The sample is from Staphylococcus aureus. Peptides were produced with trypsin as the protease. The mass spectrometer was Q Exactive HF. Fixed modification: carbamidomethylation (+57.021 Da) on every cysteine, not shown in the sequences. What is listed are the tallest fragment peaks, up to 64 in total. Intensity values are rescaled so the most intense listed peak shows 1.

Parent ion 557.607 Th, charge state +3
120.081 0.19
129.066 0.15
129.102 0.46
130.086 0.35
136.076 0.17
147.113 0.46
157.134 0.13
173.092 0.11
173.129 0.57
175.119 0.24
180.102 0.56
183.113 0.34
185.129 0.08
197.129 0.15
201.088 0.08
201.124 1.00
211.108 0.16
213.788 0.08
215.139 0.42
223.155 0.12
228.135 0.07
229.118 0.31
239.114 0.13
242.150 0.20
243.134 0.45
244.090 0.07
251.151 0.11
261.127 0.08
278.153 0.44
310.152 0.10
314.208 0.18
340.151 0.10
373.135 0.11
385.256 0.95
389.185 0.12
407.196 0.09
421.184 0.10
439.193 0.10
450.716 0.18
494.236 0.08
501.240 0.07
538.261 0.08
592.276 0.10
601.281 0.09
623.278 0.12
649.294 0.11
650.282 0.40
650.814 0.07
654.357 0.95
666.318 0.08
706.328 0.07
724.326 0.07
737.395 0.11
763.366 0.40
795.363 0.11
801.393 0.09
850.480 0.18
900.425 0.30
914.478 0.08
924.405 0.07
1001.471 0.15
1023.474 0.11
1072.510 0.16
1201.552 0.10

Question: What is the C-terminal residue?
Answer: Lysine, K.

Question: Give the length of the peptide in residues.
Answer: A total of 15 residues.

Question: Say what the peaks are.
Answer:
147.113	y1
278.153	y2
407.196	y3
650.282	y5
763.366	y6
900.425	y7
450.716	y7^2+
1001.471	y8
501.240	y8^2+
1072.510	y9
1201.552	y10
601.281	y10^2+
650.814	y11^2+
129.066	b2
242.150	b3
129.102	y1-H2O
130.086	y1-NH3
261.127	y2-NH3
389.185	y3-H2O
592.276	y10-H2O^2+
706.328	y12-H2O^2+
310.152	ATH internal
373.135	NEE internal
439.193	EATH internal
494.236	HINE internal

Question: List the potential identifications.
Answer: GALEVEATHINEEMK
Confidence in the match: very strong, 99%
Competing matches: n/a
Apparently also in the isolation window: TVLM[Oxidation]PGDPLR, 2+, precursor 557.80. Ions: y1 175.119, b2 201.124, b3 314.208, y3 385.256, y6 654.357, y7 801.393, y8 914.478